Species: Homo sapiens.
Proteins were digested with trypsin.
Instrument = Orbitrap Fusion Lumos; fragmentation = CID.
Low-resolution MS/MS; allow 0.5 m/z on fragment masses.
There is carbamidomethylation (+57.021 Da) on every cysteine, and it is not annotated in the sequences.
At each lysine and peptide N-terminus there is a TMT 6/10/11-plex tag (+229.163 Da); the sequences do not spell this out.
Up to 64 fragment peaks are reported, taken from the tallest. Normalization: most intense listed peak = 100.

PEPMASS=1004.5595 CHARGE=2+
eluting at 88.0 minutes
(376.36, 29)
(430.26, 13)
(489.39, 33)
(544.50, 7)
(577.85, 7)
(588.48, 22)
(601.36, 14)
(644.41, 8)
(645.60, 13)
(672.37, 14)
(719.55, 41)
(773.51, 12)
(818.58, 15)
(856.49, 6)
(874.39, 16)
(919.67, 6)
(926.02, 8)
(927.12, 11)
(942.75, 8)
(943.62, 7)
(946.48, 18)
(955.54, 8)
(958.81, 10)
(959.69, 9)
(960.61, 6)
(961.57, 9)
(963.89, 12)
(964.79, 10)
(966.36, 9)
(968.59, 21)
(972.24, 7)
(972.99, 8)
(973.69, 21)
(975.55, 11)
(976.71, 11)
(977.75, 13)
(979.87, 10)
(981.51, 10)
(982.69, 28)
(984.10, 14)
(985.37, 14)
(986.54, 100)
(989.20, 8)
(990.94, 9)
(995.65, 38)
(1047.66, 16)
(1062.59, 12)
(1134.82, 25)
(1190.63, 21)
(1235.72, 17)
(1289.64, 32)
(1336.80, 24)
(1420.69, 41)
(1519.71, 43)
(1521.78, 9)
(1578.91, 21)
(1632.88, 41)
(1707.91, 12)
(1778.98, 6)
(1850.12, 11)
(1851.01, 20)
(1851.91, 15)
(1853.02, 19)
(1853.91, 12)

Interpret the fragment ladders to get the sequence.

The precursor appears at m/z 1004.5595 with charge 2+; its neutral mass is 2007.104 Da.

y ladder from the C-terminus, baseline water + proton = 19.018:
y1 376.36: +357.34 = K(+229.16)
y2 489.39: +113.03 = L/I
y3 588.48: +99.09 = V
y4 719.55: +131.07 = M
y5 818.58: +99.03 = V
y7 1047.66: +229.08 = a mass that would fit D + N, or Q + T
y8 1134.82: +87.16 = S
y9 1235.72: +100.90 = T
y10 1336.80: +101.08 = T
y? 1521.78: +184.98 = a mass that would fit A + N, or G + Q
y? 1578.91: +57.13 = G
y? 1707.91: +129.00 = E
From: last y ion; to: whole peptide (MH+); difference: 300.20 = A with the terminal +229.16

b ladder, read from the N-terminal end, beginning with a proton (1.007):
b2 430.26: +429.25 = a mass that would fit A + E, or L/I + S, or T + V, after taking off the terminal +229.16
b? 544.50: +114.24 = possibly N, or G + G
b? 601.36: +56.86 = G
b? 672.37: +71.01 = A
b? 773.51: +101.14 = T
b? 874.39: +100.88 = T
b? 961.57: +87.18 = S
b? 1062.59: +101.02 = T
b? 1190.63: +128.04 = Q
b? 1289.64: +99.01 = V
b? 1420.69: +131.05 = M
b? 1519.71: +99.02 = V
b? 1632.88: +113.17 = L/I
MH+ - H2O - last b ion: 357.22 = K(+229.16)

Between the cleavages of b 544.50 and y 1521.78, by the precursor mass: 57.16 = G

The match is AEGGGATTSTQVMVIK (calculated mass 2007.108 Da). The masses do not tell L from I, so that choice is not read from the ladders.

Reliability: 99%
Explained peaks: 376.36 (y1) | 430.26 (b2) | 489.39 (y2) | 544.50 (b4) | 588.48 (y3) | 601.36 (b5) | 644.41 (a6) | 672.37 (b6) | 719.55 (y4) | 773.51 (b7) | 818.58 (y5) | 856.49 (b8-H2O) | 874.39 (b8) | 961.57 (b9) | 995.65 (precursor-H2O++) | 1047.66 (y7) | 1062.59 (b10) | 1134.82 (y8) | 1190.63 (b11) | 1235.72 (y9) | 1289.64 (b12) | 1336.80 (y10) | 1420.69 (b13) | 1519.71 (b14) | 1521.78 (y13) | 1578.91 (y14) | 1632.88 (b15) | 1707.91 (y15)